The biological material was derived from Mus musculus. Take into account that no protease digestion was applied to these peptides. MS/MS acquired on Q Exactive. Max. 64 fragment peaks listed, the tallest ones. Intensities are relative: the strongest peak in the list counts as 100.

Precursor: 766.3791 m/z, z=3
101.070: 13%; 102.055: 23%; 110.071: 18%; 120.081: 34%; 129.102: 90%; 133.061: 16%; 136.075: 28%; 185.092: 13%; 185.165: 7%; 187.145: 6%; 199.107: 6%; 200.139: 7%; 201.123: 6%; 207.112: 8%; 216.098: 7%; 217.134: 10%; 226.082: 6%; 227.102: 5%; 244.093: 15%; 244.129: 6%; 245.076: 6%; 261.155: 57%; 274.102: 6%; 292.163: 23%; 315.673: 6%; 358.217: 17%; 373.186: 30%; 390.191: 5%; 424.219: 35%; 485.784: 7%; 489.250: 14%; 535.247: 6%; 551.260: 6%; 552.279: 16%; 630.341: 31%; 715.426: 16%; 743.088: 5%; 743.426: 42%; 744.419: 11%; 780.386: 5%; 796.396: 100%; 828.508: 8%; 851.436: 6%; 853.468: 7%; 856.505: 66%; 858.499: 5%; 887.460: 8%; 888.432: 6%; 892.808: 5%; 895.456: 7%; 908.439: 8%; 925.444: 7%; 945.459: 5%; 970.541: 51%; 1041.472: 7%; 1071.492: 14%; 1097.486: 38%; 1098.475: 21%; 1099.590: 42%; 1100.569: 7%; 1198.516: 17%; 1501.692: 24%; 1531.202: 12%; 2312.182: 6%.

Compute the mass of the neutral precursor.
2296.115 Da. Working: subtract the proton mass 1.00728 from the m/z, then multiply by 3.

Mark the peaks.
{"133.06": "y1 +N", "261.16": "y2 +K", "424.22": "y3 +Y", "552.28": "y4 +Q", "796.40": "y6 +PF", "925.44": "y7 +E", "1097.49": "y9 +GD", "1198.52": "y10 +T", "630.34": "b5", "315.67": "b5++", "743.43": "b6 +L", "856.51": "b7 +L", "970.54": "b8 +N", "485.78": "b8++", "1099.59": "b9 +E", "244.13": "y2-NH3", "535.25": "y4-NH3", "390.19": "y6-NH3++", "185.17": "a2", "715.43": "a6", "828.51": "a7", "199.11": "int EP-CO", "216.10": "int NE-CO", "226.08": "int NE-H2O", "227.10": "int EP", "244.09": "int NE", "245.08": "int DE", "274.10": "int TGD", "292.16": "int YK", "373.19": "int PFQ", "101.07": "imm(Q)", "102.06": "imm(E)", "120.08": "imm(F)", "136.08": "imm(Y)"}

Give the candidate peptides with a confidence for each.
IVRTC[+57.0215]LLNETGDEPFQYKN
Match confidence: 99%
Close rivals: n/a

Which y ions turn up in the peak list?
y1, y2, y3, y4, y6, y7, y9 and y10.